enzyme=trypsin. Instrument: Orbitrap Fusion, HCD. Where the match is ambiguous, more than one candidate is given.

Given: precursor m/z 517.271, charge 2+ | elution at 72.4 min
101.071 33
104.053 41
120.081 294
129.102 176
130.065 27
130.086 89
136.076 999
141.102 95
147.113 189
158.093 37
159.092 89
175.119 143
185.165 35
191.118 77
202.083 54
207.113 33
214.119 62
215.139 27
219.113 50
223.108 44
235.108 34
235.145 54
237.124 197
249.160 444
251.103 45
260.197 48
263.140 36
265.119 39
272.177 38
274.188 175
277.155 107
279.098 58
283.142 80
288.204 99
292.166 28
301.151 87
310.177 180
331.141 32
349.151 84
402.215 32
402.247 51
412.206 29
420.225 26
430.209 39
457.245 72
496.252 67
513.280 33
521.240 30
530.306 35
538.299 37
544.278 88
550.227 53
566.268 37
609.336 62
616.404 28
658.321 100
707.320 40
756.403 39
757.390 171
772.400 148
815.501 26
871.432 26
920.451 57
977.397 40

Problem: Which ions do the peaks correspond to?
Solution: y1+ = 147.113 | y2+ = 310.177 | y3+ = 457.245 | y4+ = 544.278 | y5+ = 658.321 | y6+ = 757.390 | y7+ = 920.451 | b2+ = 277.155 | y1-H2O+ = 129.102 | y1-NH3+ = 130.086 | y2-H2O+ = 292.166 | a2+ = 249.160 | NS internal = 202.083 | SF-CO internal = 207.113 | VN internal = 214.119 | SF internal = 235.108 | YV-CO internal = 235.145 | YV internal = 263.140 | VNS-H2O internal = 283.142 | VNS internal = 301.151 | NSF-H2O internal = 331.141 | NSF internal = 349.151 | immonium F = 120.081 | immonium Y = 136.076

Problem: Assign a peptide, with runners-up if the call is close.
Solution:
1. LYVNSFYK [0.99]

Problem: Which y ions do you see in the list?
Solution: y1, y2, y3, y4, y5, y6 and y7.

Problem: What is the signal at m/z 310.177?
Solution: m/z 310.177 is y2+: the last 2 residues (YK), charge 1+.

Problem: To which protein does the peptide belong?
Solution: Alpha-2-macroglobulin family protein (HMPREF0397_0223, D5RAI8), residues 1441 to 1448.